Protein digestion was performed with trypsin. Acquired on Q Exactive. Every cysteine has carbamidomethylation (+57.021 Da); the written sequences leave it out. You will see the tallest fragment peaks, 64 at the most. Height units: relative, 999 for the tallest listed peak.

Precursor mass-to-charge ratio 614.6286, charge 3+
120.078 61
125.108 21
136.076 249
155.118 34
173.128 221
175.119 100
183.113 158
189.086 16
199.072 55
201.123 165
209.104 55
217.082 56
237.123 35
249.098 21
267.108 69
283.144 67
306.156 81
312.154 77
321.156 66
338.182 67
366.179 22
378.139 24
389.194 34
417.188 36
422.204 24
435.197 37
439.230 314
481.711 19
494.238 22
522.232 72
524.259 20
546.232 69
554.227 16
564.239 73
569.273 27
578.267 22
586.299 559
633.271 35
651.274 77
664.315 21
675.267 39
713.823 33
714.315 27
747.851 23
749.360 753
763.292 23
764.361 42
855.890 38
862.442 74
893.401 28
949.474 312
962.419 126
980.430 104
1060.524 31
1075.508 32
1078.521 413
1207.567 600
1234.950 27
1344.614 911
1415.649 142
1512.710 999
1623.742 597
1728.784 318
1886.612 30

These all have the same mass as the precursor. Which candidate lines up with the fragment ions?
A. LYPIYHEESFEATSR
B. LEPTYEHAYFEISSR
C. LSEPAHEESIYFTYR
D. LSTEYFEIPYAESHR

LSEPAHEESIYFTYR, choice C.

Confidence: 99%
Peaks accounted for: [(175.119, "y1"), (338.182, "y2"), (439.230, "y3"), (586.299, "y4"), (749.360, "y5"), (862.442, "y6"), (949.474, "y7"), (1078.521, "y8"), (1207.567, "y9"), (1344.614, "y10"), (1415.649, "y11"), (1512.710, "y12"), (1728.784, "y14"), (201.123, "b2"), (764.361, "b7"), (893.401, "b8"), (980.430, "b9"), (321.156, "y2-NH3"), (422.204, "y3-NH3"), (569.273, "y4-NH3"), (366.179, "y5-H2O++"), (747.851, "y12-H2O++"), (1623.742, "y13-H2O"), (855.890, "y14-H2O++"), (183.113, "b2-H2O"), (312.154, "b3-H2O"), (962.419, "b9-H2O"), (481.711, "b9-H2O++"), (1075.508, "b10-H2O"), (173.128, "a2"), (189.086, "internal SE-CO"), (199.072, "internal SE-H2O"), (209.104, "internal AH"), (217.082, "internal SE"), (249.098, "internal HE-H2O"), (267.108, "internal HE"), (306.156, "internal PAH"), (435.197, "internal EPAH"), (564.239, "internal PAHEE"), (651.274, "internal PAHEES"), (136.076, "Imm-Y")]